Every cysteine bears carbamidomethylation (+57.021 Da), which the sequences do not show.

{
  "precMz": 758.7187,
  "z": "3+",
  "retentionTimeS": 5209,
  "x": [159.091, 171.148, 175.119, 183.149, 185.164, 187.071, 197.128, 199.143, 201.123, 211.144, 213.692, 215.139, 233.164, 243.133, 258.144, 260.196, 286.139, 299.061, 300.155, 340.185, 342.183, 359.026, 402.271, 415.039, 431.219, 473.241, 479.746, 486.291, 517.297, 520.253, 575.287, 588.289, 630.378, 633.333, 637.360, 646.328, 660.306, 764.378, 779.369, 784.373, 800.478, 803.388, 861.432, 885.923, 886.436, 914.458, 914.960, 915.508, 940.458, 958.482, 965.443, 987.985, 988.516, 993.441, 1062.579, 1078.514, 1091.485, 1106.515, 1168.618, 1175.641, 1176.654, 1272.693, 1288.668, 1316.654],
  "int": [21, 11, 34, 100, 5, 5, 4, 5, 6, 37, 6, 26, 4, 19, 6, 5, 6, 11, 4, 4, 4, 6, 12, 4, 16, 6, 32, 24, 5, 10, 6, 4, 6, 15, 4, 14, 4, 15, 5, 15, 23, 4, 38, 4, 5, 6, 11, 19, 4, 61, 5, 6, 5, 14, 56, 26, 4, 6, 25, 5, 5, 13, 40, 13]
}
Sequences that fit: unknown
Observed mass: 2273.134 Da

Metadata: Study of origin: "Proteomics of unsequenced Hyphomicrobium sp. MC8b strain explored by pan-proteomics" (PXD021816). Derived from Hyphomicrobium sp. MC8b. Experimental condition: strain: MC8b; material: cells; medium: mineral minimal medium; time: exponential phase; genome: PRJEB40967. Digestion was done with trypsin. Acquired on Q Exactive HF.